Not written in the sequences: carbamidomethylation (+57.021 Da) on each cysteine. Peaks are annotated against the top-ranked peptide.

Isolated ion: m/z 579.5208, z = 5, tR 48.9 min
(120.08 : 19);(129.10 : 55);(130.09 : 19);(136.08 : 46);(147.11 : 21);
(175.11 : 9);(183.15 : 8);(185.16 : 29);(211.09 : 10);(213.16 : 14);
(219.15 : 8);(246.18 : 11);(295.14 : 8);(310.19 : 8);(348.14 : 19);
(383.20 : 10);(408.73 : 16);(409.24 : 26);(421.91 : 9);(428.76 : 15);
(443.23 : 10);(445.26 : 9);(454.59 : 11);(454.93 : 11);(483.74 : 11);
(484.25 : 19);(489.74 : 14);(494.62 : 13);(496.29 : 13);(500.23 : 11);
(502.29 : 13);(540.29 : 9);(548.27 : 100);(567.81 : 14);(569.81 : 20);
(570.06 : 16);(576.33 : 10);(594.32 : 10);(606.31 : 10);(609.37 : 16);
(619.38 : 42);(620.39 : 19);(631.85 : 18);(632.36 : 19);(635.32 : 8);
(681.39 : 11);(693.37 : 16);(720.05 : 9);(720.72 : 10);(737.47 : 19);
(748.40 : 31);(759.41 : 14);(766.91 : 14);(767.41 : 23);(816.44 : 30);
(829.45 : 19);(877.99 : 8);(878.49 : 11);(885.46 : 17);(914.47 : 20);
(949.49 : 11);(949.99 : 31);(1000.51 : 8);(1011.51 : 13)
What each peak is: 147.11 is y1+ +K, 246.18 is y2+ +V, 409.24 is y3+ +Y, 619.38 is y5+ +PI, 310.19 is y5++, 1011.51 is y8+ +YND, 693.37 is y11++ +FVK, 766.91 is y12++ +F, 816.44 is y13++ +V, 383.20 is b3+ +RPE, 496.29 is b4+ +I, 609.37 is b5+ +L, 737.47 is b6+ +K, 502.29 is b8++ +HE, 567.81 is b9++ +M, 631.85 is b10++ +K, 681.39 is b11++ +V, 454.59 is b11+++, 877.99 is b14++ +FFV, 720.72 is b17+++ +KYN, 129.10 is y1-H2O+, 130.09 is y1-NH3+, 428.76 is b7-H2O++, 120.08 is immonium F, 136.08 is immonium Y, 454.93 is b11+++ 13C, 632.36 is b10++ 13C, 767.41 is y12++ 13C, 878.49 is b14++ 13C
Possible peptides: {"RPEILKHEMKVFFVKYNDPIYVK": 0.99}
Calculated mass: 2892.5724 Da
Cleavages seen: 16 of 22
Source protein: AP-1 complex subunit beta-1 (AP1B1, Q10567)
Taxon: Homo sapiens
Neutral mass: 2892.568 Da

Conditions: The biological source of the sample is Homo sapiens. The peptides result from digestion with trypsin. Peptides were fragmented with HCD.